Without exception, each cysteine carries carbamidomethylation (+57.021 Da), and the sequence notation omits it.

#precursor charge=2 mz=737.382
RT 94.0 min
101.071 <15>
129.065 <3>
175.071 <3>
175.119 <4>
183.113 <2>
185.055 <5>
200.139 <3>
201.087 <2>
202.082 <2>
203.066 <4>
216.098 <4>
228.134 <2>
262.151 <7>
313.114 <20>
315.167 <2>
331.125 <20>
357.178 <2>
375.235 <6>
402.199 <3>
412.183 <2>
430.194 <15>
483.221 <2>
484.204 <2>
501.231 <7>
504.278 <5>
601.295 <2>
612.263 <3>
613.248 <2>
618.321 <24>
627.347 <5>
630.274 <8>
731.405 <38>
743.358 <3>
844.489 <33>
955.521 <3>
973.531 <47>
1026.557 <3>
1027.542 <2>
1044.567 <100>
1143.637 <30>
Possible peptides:
- DSQVAEILNEISR (99%)
Modifications: none | Molecular formula: C61H104N18O24 | Calculated mass: 1472.7471 Da | Bonds covered: 11 of 12 | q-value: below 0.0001
Matched peaks: {"y9": 1044.567, "y8": 973.531, "y6": 731.405, "y7": 844.489, "y10": 1143.637, "y5": 618.321, "b3": 331.125, "b3-H2O": 313.114, "Imm-Q": 101.071, "b4": 430.194, "b6": 630.274, "y2": 262.151, "b5": 501.231, "y3": 375.235, "y4": 504.278, "y11-H2O++": 627.347, "b2-H2O": 185.055, "y1": 175.119, "b2": 203.066, "SQ internal": 216.098, "b7": 743.358, "a2": 175.071, "y8-H2O": 955.521, "b6-H2O": 612.263, "y9-H2O": 1026.557, "a4": 402.199, "QV-CO internal": 200.139, "b4-H2O": 412.183, "y9-NH3": 1027.542, "QV internal": 228.134, "b5-NH3": 484.204, "AE internal": 201.087, "b5-H2O": 483.221, "SQV internal": 315.167, "y5-NH3": 601.295, "b6-NH3": 613.248, "LNE internal": 357.178}

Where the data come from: This sample is of Lathyrus oleraceus origin. Pea chloroplasts were lysed, and membranes were separated on discontinuous then continuous sucrose gradients. Fractions were TCA-precipitated, gel-loaded and digested in-gel with trypsin. Peptides were run by nano-LC-MS/MS on a CSH C18 column with an Orbitrap Eclipse and searched with Mascot. Cleavage enzyme: trypsin. Tandem mass spectra were obtained on Orbitrap Eclipse.